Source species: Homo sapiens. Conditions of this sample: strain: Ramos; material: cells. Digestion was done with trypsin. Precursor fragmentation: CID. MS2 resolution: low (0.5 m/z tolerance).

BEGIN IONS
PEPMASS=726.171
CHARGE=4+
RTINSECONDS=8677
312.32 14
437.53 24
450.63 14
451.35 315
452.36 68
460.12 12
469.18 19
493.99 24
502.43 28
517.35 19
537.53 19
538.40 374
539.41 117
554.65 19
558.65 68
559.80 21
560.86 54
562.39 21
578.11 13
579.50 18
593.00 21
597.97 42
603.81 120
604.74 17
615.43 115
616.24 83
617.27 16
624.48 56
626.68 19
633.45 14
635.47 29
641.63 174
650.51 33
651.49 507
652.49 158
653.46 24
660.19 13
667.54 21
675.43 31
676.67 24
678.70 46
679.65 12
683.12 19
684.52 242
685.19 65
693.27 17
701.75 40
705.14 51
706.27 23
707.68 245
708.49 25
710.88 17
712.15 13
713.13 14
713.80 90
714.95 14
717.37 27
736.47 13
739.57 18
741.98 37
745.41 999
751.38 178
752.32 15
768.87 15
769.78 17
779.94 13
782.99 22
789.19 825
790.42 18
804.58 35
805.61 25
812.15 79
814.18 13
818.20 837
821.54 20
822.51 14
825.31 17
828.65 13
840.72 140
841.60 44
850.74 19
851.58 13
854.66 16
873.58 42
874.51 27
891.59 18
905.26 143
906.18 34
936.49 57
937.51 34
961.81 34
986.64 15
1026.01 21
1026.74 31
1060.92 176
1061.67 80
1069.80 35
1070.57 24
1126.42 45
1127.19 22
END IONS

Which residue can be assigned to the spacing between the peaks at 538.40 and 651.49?
Observed 113.09, residue mass 113.08, matched to leucine or isoleucine (L/I).

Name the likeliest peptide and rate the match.
1) [TMTpro]-DLC[Carbamidomethyl]QDPTIK[TMTpro]ELESIISK[TMTpro] - 0.99

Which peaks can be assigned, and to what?
  651.49 y3+
  538.40 y2+
  451.35 y1+
  652.49 y3+ iso1
  905.26 b10++
  840.72 b9++
  539.41 y2+ iso1
  615.43 b8-H2O++
  452.36 y1+ iso1
  936.49 b5+
  1069.80 b13++
  961.81 b11++
  937.51 b5+ iso1
  675.43 b3-H2O+